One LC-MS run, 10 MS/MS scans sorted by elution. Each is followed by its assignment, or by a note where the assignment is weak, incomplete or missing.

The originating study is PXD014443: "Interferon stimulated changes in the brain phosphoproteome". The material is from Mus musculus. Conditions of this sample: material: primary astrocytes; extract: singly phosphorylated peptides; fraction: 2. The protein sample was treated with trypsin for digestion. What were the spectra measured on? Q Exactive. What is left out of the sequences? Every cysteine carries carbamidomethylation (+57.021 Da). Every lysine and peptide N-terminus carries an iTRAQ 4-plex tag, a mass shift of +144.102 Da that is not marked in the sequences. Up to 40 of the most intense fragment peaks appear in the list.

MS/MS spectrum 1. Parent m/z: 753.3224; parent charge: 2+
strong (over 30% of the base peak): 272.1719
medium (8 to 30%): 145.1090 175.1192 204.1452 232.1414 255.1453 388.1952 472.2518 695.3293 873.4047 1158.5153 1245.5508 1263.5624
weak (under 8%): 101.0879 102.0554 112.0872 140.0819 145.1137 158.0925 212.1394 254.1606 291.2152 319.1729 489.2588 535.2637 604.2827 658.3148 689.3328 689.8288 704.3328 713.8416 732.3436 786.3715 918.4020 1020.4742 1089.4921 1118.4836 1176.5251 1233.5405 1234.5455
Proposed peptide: SSS(+79.97)FSQGEAEPR - high, 98%
Modifications: phosphorylation on S3; Residues whose order the peaks leave open: G7-E8, A9-E10
Fragment assignments: imm E (102.0554); imm R-17 (112.0872); cleaved tag (145.1090); y1-17 (158.0925); y1 (175.1192); a1 (204.1452); b1 (232.1414); y2-18 (254.1606); y2-17 (255.1453); y2 (272.1719); b2 (319.1729); b3-98 (388.1952); y4 (472.2518); b4-98 (535.2637); y6 (658.3148); precursor-98^2 (704.3328); y7 (786.3715); y8 (873.4047); y9 (1020.4742); y10-98 (1089.4921); y11-98 (1176.5251); b11-98 (1233.5405); b11-98 isotope (1234.5455)

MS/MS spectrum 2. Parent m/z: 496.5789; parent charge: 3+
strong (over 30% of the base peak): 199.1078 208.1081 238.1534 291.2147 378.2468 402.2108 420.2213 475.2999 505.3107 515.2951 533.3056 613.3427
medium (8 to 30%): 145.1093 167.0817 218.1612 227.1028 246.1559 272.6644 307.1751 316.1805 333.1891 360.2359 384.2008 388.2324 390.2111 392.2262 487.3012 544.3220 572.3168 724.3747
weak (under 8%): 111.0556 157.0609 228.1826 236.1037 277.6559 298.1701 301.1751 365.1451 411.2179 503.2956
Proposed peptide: TSSLPESS(+79.97)PSK - fairly high, 95%
Modifications: phosphorylation on S8; Residues whose order the peaks leave open: P5-S8
Fragment assignments: cleaved tag (145.1093); PE-28 internal (199.1078); a1 (218.1612); PE internal (227.1028); y3^2 (238.1534); b1 (246.1559); y4-98^2 (272.6644); y1 (291.2147); y5-98^2 (316.1805); b2 (333.1891); y2-18 (360.2359); y2 (378.2468); a3 (392.2262); b3-18 (402.2108); b3 (420.2213); y3 (475.2999); a4 (505.3107); b4-18 (515.2951); b4 (533.3056); y4-98 (544.3220)

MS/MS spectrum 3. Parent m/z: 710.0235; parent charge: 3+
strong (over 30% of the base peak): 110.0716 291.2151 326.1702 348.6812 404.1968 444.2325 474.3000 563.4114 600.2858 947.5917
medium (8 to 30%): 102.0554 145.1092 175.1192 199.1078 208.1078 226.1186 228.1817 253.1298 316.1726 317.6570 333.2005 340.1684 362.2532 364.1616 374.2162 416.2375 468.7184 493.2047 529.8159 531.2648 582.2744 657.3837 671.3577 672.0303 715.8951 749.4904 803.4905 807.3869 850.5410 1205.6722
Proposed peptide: GGGQSS(+79.97)PQEEPTWKK - high, 99%
Modifications: phosphorylation on S6; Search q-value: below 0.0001; Residues whose order the peaks leave open: G1-G3, P7-Q8
Fragment assignments: imm E (102.0554); cleaved tag (145.1092); PT internal (199.1078); PQ internal (226.1186); y1 (291.2151); b3 (316.1726); a4 (416.2375); b4 (444.2325); y5^2 (474.3000); y6-18^2 (529.8159); b5 (531.2648); y2 (563.4114); b6-98 (600.2858); PTWK internal (657.3837); y9^2 (715.8951); y3 (749.4904); y4 (850.5410); y5 (947.5917); y7 (1205.6722)

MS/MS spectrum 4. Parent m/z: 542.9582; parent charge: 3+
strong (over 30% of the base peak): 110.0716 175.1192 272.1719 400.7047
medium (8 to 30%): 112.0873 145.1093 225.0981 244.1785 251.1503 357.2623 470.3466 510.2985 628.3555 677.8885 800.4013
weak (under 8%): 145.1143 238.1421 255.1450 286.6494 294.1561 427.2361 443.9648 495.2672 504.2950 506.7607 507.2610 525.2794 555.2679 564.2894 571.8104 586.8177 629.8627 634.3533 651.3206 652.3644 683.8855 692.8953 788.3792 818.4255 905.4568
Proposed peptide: VLLHSPGRPSS(+79.97)PR - low, 55%; VLLHS(+79.97)PGRPSSPR - low, 40%
Fragment assignments (best match): imm H (110.0716); imm R-17 (112.0873); cleaved tag (145.1093); y1 (175.1192); HS internal (225.0981); b1 (244.1785); LH internal (251.1503); y2-17 (255.1450); y2 (272.1719); b2 (357.2623); b3 (470.3466); PGRPS internal (495.2672); precursor-98^3 (510.2985); y5-98 (525.2794); y11-98^2 (586.8177); b12-98^2 (677.8885)

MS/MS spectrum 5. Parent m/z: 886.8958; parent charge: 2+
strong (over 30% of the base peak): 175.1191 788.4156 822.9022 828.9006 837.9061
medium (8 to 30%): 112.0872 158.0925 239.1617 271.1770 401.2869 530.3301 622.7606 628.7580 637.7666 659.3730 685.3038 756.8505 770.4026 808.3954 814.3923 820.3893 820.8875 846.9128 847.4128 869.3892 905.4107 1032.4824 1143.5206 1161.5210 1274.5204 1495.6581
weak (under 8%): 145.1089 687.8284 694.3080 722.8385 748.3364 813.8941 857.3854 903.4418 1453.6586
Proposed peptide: SS(+79.97)GREEDEEELLR - medium, 75%; S(+79.97)SGREEDEEELLR - very low, 25%
Fragment assignments (best match): imm R-17 (112.0872); cleaved tag (145.1089); y1-17 (158.0925); y1 (175.1191); y2-17 (271.1770); y3 (401.2869); y4 (530.3301); b10-98^2 (637.7666); y5 (659.3730); y11^2 (687.8284); b11-98^2 (694.3080); y6-18 (770.4026); y6 (788.4156); precursor-98^2 (837.9061); y7 (903.4418); y8 (1032.4824); y9-18 (1143.5206); y9 (1161.5210); b10-98 (1274.5204)

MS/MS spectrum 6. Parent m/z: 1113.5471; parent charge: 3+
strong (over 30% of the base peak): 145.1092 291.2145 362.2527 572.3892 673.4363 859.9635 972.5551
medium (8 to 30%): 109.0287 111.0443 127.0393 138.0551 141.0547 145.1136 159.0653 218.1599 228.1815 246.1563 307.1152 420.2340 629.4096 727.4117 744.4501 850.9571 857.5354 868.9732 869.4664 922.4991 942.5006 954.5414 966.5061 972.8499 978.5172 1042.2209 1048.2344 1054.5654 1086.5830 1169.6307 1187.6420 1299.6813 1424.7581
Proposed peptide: TPEKLDNTPAS(+79.97)PPRS(+79.97)PTEPSDTPIAK - medium, 75%; TPEKLDNTPAS(+79.97)PPRSPTEPS(+79.97)DTPIAK - very low, 10%; something else - very low, 15%
Fragment assignments (best match): cleaved tag (145.1092); a1 (218.1599); b1 (246.1563); y1 (291.2145); y2 (362.2527); y4 (572.3892); y5 (673.4363); b4-17 (727.4117); b4 (744.4501); b5 (857.5354); y15-98^2 (859.9635); b6-18 (954.5414); b6 (972.5551); b7 (1086.5830); b8-18 (1169.6307); b8 (1187.6420); y11 (1299.6813); b11-98 (1424.7581)

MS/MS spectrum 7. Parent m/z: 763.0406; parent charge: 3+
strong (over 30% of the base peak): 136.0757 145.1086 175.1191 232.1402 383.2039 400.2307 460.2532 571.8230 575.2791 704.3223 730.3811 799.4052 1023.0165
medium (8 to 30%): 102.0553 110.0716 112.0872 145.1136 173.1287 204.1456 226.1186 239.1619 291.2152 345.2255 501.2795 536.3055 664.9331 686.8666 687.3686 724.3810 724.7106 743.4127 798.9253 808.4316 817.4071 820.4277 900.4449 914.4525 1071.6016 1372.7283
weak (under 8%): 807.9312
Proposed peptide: SIDDEITEAKS(+79.97)GTATPQR - fairly high, 85%; SIDDEITEAKSGT(+79.97)ATPQR - very low, 10%
Modifications: phosphorylation on S11; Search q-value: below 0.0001; Residues whose order the peaks leave open: T7-S11, G12-A14, P16-Q17
Fragment assignments (best match): imm E (102.0553); imm R-17 (112.0872); cleaved tag (145.1086); y1 (175.1191); a1 (204.1456); PQ internal (226.1186); b1 (232.1402); b2 (345.2255); y3-17 (383.2039); y3 (400.2307); b3 (460.2532); y4 (501.2795); y9-98^2 (536.3055); y10-98^2 (571.8230); b4 (575.2791); b10-18^2 (686.8666); b10-18^2 isotope (687.3686); b5 (704.3223); y7 (730.3811); y13-98^2 (743.4127); y14-98^2 (807.9312); b6 (817.4071); b7-18 (900.4449); y9-98 (1071.6016); b10-18 (1372.7283)

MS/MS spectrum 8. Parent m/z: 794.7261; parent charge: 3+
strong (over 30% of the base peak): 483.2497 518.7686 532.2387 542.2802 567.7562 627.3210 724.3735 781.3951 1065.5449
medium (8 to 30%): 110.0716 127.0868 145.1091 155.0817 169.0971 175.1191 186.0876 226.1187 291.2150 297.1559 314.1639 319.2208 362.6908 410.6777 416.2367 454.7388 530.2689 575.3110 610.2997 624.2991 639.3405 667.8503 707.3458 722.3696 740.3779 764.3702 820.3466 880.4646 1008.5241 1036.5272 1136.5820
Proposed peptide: RNGSPT(+79.97)PAGALAGGAVGPPGGPGSR - low, 55%; RNGS(+79.97)PTPAGALAGGAVGPPGGPGSR - very low, 30%
Fragment assignments (best match): GP-28 internal (127.0868); cleaved tag (145.1091); GP internal (155.0817); PA internal (169.0971); y1 (175.1191); AGG internal (186.0876); PAG internal (226.1187); PAGA internal (297.1559); y7^2 (314.1639); y8^2 (362.6908); b6-17^2 (410.6777); y6 (530.2689); b4-17 (542.2802); y7-17 (610.2997); y7 (627.3210); y8-17 (707.3458); y8 (724.3735); y9-17 (764.3702); y9 (781.3951); b6-17 (820.3466); y10 (880.4646); y12 (1008.5241); y13 (1065.5449); y14 (1136.5820)

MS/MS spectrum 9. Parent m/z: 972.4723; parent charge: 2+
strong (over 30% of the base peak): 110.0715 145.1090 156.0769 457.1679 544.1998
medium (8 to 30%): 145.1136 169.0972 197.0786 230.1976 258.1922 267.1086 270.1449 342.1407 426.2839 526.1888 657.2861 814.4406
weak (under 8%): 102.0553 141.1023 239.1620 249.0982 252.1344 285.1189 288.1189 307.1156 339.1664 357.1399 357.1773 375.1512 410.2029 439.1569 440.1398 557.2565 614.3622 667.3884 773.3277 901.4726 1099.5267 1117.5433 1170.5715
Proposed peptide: LPATSAESESAVISDGEH - high, 99%
Modifications: only the fixed ones; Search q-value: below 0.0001; Residues whose order the peaks leave open: P2-A3, T4-S5, A6-E7, E9-S10, A11-V12
Fragment assignments: imm E (102.0553); imm H (110.0715); PA-28 internal (141.1023); cleaved tag (145.1090); y1 (156.0769); PA internal (169.0972); a1 (230.1976); PAT-18 internal (252.1344); b1 (258.1922); y2-18 (267.1086); PAT internal (270.1449); y2 (285.1189); SAE internal (288.1189); y3 (342.1407); PATS internal (357.1773); SAES internal (375.1512); b3 (426.2839); y4-18 (439.1569); y4 (457.1679); y5-18 (526.1888); y5 (544.1998); PATSAE internal (557.2565); b5 (614.3622); y6 (657.2861); b6-18 (667.3884); b7 (814.4406); b8 (901.4726); b10-18 (1099.5267); b10 (1117.5433); b11-18 (1170.5715)

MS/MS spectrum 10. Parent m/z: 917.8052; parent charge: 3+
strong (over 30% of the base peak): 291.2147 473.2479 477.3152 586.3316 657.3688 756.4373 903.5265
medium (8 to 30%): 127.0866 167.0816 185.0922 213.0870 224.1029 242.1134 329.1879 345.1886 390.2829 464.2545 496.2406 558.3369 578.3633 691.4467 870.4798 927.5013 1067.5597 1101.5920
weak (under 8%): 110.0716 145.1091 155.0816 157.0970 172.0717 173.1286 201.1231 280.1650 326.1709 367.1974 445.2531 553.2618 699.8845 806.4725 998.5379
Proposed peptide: AEQLAVNGASLGPSIS(+79.97)EPDLTSVK - medium, 70%; AEQLAVNGASLGPS(+79.97)ISEPDLTSVK - very low, 20%; AEQLAVNGAS(+79.97)LGPSISEPDLTSVK - very low, 10%
Fragment assignments (best match): GP-28 internal (127.0866); cleaved tag (145.1091); GP internal (155.0816); PS-28 internal (157.0970); PS-18 internal (167.0816); NG internal (172.0717); SL-28 internal (173.1286); PS internal (185.0922); SL internal (201.1231); PD internal (213.0870); GPS-18 internal (224.1029); GPS internal (242.1134); y1 (291.2147); PDL internal (326.1709); b2 (345.1886); y2 (390.2829); a3 (445.2531); b3 (473.2479); y3 (477.3152); a4 (558.3369); y4 (578.3633); b4 (586.3316); b5 (657.3688); y5 (691.4467); y12-98^2 (699.8845); b6 (756.4373); y6 (806.4725); b7 (870.4798); y7 (903.5265); b8 (927.5013); b9 (998.5379); b10-18 (1067.5597); y9-98 (1101.5920)